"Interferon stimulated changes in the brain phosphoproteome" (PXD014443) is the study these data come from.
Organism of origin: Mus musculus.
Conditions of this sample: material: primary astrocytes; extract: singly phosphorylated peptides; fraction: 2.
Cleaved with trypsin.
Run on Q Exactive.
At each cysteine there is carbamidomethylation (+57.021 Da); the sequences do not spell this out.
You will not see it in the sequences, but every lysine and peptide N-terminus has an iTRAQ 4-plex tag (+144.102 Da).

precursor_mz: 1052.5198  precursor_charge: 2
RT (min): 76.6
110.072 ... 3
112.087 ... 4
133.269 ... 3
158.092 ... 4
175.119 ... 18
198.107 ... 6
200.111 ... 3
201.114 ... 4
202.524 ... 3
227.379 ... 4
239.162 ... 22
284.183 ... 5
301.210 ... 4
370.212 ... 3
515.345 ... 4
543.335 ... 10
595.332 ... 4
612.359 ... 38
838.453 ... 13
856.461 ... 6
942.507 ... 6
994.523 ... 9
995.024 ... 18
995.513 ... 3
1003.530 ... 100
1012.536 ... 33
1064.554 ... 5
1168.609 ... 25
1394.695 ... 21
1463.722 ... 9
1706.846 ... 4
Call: RLES[Phospho]PEPEQQGLQAAAR (prob. 0.90)
Error: +0.9 ppm
Matched intensity: 66%
Cleavages seen: 6 of 16
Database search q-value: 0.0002
Protein match: Protein PIMREG (Pimreg, Q8BFY7)
Protein positions: 69-85
Order not fixed by the main ion series: L2-E3, P5-E6, P7-E8, Q9-A16
Ions assigned:
| m/z | ion |
|---|---|
| 1003.53 | precursor-H3PO4 2+ |
| 612.36 | b4-H3PO4 |
| 1168.61 | y11 |
| 1394.70 | y13 |
| 175.12 | y1 |
| 838.45 | b6-H3PO4 |
| 543.34 | b3 |
| 1463.72 | y14-H3PO4 |
| 942.51 | y9 |
| 1064.55 | b8-H3PO4 |
| 301.21 | b1 |
| 158.09 | y1-NH3 |
| 112.09 | imm. R-NH3 |
| 515.35 | a3 |